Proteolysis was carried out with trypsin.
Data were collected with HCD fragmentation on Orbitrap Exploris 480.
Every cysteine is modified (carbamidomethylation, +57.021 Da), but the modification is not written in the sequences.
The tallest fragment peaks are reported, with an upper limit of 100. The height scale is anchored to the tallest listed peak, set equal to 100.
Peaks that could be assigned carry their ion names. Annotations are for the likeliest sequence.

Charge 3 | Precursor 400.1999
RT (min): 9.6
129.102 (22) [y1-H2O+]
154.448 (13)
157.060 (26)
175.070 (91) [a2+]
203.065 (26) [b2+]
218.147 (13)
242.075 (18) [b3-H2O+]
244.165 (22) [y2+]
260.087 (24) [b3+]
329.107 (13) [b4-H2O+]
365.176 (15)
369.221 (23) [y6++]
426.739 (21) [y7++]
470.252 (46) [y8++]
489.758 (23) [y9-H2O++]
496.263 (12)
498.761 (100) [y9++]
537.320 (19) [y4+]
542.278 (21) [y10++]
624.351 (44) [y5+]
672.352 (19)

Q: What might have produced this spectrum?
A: DSGSDLSHRPK
Certainty: confident, 99%

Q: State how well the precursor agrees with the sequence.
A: m/z (calc) = 400.1985; error = +3.4 ppm.

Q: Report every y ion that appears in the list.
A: y2, y4, y5, y6, y7, y8, y9 and y10.